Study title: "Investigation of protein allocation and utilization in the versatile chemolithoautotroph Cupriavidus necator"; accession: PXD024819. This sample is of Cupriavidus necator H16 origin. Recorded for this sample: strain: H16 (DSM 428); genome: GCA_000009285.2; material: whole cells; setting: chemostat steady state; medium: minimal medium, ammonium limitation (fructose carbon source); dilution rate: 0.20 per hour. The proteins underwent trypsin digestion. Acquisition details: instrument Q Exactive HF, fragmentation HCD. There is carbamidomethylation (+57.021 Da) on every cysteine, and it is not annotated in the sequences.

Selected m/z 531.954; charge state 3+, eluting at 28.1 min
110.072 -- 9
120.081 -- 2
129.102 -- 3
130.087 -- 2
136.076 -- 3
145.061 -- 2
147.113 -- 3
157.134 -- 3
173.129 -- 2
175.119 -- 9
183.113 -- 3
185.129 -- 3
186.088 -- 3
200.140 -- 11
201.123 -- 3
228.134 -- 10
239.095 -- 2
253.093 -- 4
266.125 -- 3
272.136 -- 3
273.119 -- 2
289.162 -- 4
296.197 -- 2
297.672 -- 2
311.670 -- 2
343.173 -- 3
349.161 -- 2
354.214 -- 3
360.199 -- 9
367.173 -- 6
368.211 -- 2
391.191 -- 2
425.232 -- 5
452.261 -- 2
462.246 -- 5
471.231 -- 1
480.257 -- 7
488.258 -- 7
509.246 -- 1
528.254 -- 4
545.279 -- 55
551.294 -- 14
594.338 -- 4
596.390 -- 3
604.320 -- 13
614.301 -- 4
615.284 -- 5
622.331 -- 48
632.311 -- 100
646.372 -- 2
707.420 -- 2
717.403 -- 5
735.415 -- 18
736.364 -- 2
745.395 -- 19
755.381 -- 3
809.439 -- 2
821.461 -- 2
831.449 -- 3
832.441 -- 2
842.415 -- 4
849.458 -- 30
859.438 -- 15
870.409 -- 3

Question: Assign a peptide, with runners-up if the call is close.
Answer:
#1 AGHTIAAINISGQANR [99%]

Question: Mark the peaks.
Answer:
imm H 110.072
int. SG 145.061
int. IA-28 157.134
int. IS-28 173.129
y1 175.119
int. IS-18 183.113
int. IA 185.129
int. GQ 186.088
int. IN-28 200.140
int. IS 201.123
int. IN 228.134
b3 266.125
y2-17 272.136
int. SGQ 273.119
y2 289.162
b7^2 311.670
y3-17 343.173
b4-18 349.161
y3 360.199
b4 367.173
b8^2 368.211
b9^2 425.232
a5 452.261
b5-18 462.246
y4-17 471.231
b5 480.257
y4 488.258
y5-17 528.254
y5 545.279
b6 551.294
a7 594.338
b7-18 604.320
y6-18 614.301
y6-17 615.284
b7 622.331
y6 632.311
a8 707.420
b8-18 717.403
b8 735.415
y7 745.395
a9 821.461
b9-18 831.449
y8-17 842.415
b9 849.458
y8 859.438